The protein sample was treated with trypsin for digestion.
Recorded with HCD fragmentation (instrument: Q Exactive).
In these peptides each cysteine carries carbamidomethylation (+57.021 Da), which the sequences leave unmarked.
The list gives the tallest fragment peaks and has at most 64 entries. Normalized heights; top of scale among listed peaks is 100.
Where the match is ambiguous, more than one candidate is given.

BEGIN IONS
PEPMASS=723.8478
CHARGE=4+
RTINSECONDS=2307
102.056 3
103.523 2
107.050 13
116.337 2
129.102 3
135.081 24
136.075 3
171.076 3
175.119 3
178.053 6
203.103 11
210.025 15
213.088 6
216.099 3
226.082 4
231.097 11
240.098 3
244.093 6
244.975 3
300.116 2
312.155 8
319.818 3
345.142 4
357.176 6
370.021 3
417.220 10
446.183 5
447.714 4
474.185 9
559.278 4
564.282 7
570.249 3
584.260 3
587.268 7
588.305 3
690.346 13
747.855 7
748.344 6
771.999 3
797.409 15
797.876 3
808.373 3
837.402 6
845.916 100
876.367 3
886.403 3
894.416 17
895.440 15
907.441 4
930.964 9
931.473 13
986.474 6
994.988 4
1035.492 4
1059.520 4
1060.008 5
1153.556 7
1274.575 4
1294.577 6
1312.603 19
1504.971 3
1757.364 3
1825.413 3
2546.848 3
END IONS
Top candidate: TENEISTEQAVPVDTLRDPQHDNQR
Estimated confidence: 0.99
Other contenders: none
PTMs: none
Elemental formula: C118H190N38O47
Error: -0.9 ppm
Matched intensity: 62%
Bond coverage: 14 of 24
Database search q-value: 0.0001
Measured neutral mass: 2891.362 Da
Order not shown by the fragments: T1-E2, S6-T7, P12-V13, T15-D18, P19-D22, N23-Q24
Fragment annotation:
ion	m/z
immonium E	102.056
y1	175.119
a2	203.103
b2-18	213.088
int. EN-28	216.099
int. EN-18	226.082
b2	231.097
int. EN	244.093
int. PVD	312.155
b3	345.142
int. NEI	357.176
y3	417.220
y7(2+)	447.714
b4	474.185
y14(3+)	564.282
b5-17	570.249
b5	587.268
y11(2+)	690.346
y12(2+)	747.855
y14-17(2+)	837.402
y14(2+)	845.916
y7	894.416
y15(2+)	895.440
y16(2+)	930.964
y16(2+)+i	931.473
y17-17(2+)	986.474
y17(2+)	994.988
y18(2+)	1059.520
y20(2+)	1153.556